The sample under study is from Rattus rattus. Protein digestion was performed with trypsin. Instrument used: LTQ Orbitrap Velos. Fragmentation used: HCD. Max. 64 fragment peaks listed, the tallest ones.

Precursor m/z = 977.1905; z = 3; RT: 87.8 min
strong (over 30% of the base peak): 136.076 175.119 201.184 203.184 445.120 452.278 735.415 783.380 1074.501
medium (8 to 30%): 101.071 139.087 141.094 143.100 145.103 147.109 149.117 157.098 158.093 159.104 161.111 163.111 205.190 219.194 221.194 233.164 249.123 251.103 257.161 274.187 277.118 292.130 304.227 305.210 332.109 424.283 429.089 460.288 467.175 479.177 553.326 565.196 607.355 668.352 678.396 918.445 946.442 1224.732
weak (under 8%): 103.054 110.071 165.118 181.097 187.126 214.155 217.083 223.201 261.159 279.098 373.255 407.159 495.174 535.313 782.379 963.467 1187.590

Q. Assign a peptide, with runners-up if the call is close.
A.
1) (itraq8)-FTDDYQLFEELGK(itraq8)GAFSVVR (0.99)

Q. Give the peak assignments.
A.
175.119 → y1
274.187 → y2
373.255 → y3
460.288 → y4
607.355 → y5
678.396 → y6
735.415 → y7
1224.732 → y9
452.278 → b1
553.326 → b2
668.352 → b3
783.380 → b4
946.442 → b5
1074.501 → b6
1187.590 → b7
158.093 → y1-NH3
257.161 → y2-NH3
535.313 → b2-H2O
424.283 → a1
918.445 → a5
217.083 → internal TD
233.164 → internal LF-CO
249.123 → internal FE-CO
251.103 → internal DY-CO
261.159 → internal LF
277.118 → internal FE
279.098 → internal DY
292.130 → internal YQ
332.109 → internal TDD
407.159 → internal DYQ
495.174 → internal TDDY
101.071 → imm. Q
136.076 → imm. Y
305.210 → intact tag

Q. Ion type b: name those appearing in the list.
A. b1, b2, b3, b4, b5, b6 and b7.

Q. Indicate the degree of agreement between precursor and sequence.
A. The m/z should be 977.1900 in theory, so the error is +0.5 ppm.

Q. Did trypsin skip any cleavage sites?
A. Missed cleavages: 1; C-terminal to K13.

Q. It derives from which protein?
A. Calcium/calmodulin-dependent protein kinase type II subunit gamma (Camk2g, P11730, Rattus norvegicus), residues 10 to 29.